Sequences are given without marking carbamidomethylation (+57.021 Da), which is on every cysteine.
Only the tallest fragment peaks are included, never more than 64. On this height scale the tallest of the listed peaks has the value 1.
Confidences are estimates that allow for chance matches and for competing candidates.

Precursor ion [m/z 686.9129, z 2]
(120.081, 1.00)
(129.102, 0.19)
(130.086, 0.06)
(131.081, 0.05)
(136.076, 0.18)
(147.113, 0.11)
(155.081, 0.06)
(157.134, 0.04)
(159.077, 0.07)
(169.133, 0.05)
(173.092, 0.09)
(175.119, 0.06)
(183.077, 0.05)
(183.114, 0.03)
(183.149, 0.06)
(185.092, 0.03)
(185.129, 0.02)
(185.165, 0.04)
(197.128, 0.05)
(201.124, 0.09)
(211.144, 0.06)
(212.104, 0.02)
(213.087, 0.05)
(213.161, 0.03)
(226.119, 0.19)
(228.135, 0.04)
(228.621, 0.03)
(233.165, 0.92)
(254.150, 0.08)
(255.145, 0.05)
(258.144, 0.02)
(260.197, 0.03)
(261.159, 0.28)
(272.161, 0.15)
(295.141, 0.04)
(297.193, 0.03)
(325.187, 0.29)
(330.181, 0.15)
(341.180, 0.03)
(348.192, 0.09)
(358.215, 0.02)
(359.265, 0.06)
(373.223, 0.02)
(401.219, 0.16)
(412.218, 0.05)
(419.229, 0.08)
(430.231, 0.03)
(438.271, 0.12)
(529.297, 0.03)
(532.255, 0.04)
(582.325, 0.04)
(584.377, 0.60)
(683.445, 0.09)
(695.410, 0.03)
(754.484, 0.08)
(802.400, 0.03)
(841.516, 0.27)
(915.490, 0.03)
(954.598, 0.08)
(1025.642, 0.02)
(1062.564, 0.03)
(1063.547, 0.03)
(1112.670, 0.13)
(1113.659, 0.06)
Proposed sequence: FISAISAVPQVIK
Chance of being right: 99%
Mods: none; Elemental formula: C65H109N15O17; Share of listed intensity explained: 82%; Cleavages seen: 10 of 12; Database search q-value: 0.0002; Residues the ladder does not order: F1-I2, P9-Q10
Matched peaks:
ion	m/z
y1 +K	147.113
y2 +I	260.197
y3 +V	359.265
y5 +PQ	584.377
y6 +V	683.445
y7 +A	754.484
y8 +S	841.516
y9 +I	954.598
y10 +A	1025.642
y11 +S	1112.670
b2 +FI	261.159
b3 +S	348.192
b4 +A	419.229
y1-H2O	129.102
y1-NH3	130.086
b3-H2O	330.181
b4-H2O	401.219
a2	233.165
internal-SA-CO	131.081
internal-AI-CO	157.134
internal-SA	159.077
internal-VP-CO	169.133
internal-IS-H2O	183.114
internal-AI	185.129
internal-VI-CO	185.165
internal-VP	197.128
internal-IS	201.124
internal-VI	213.161
internal-PQ	226.119
internal-QV	228.135
internal-ISA-H2O	254.150
internal-SAV	258.144
internal-ISA	272.161
internal-VPQ	325.187
internal-PQVI	438.271
imm. F	120.081

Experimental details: Peptides were produced with trypsin as the protease. These are HCD spectra acquired on Q Exactive HF.